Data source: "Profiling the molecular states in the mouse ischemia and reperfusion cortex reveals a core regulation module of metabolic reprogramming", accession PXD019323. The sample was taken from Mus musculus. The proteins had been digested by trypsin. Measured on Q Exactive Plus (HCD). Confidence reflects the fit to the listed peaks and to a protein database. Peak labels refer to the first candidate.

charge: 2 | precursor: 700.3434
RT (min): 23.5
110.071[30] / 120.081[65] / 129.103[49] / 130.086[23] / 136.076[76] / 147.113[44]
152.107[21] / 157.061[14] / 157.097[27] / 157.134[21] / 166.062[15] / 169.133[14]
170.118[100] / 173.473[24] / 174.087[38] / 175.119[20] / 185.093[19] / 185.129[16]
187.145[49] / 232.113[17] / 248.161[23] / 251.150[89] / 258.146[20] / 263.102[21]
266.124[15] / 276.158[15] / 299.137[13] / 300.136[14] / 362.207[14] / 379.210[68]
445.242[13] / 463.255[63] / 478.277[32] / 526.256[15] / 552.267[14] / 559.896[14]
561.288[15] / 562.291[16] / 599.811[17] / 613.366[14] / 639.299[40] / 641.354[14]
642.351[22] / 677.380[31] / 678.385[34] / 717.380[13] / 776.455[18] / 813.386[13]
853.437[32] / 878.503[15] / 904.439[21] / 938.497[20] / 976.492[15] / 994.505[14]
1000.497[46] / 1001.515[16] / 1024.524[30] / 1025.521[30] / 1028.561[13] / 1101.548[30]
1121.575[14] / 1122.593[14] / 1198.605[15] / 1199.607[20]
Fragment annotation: [(120.081, "Imm-F"), (129.103, "y1-H2O"), (130.086, "y1-NH3"), (147.113, "y1"), (174.087, "a2"), (258.146, "y2-H2O"), (276.158, "y2"), (299.137, "b3"), (463.255, "int. TFK[hydroxyisobutyryl]"), (552.267, "y4"), (599.811, "y9++"), (639.299, "y5"), (853.437, "y6"), (1000.497, "y7"), (1101.548, "y8"), (1198.605, "y9"), (1199.607, "y9 iso1")]
Shortlist: {"NSPTFK[hydroxyisobutyryl]SFEEK": "90%"}
Elemental formula: C63H94N14O22; Precursor mass error: +4.0 ppm; Matched intensity: 32%; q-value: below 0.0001; Protein: Tumor protein D52 (Tpd52, Q62393); Protein positions: 169-179; Species: Mus musculus